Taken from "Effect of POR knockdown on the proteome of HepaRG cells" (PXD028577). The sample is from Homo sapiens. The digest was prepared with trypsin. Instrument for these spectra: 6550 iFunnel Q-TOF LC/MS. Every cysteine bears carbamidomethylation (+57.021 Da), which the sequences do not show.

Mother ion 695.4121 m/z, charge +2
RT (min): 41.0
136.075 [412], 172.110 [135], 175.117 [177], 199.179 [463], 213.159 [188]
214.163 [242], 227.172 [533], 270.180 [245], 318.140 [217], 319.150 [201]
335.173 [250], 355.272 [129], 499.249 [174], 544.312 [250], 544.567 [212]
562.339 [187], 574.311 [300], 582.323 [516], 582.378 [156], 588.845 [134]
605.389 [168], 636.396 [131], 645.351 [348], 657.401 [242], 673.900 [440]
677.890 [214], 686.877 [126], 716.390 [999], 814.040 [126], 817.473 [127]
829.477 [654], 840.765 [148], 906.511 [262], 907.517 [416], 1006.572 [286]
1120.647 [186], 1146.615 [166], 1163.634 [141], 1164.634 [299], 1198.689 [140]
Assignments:
175.117	y1
645.351	y5
716.390	y6
829.477	y7
1163.634	y9
582.323	y9++
227.172	b2
1146.615	y9-NH3
544.312	b4-NH3
657.401	b5-NH3
1198.689	b10-NH3
199.179	a2
686.877	precursor-NH3++
136.075	imm Y
Suggested sequence: LLYK(carb)LADLIER
Conf.: 0.90
PTMs: carbamylation on K4
Formula: C64H108N16O18
Mass error: +5.0 ppm
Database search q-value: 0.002
From protein: Aldehyde dehydrogenase 1A1 (ALDH1A1, P00352)
Residues: 88-98
Protein's organism: Homo sapiens
Order taken from the database: Y3-K4, D7-E10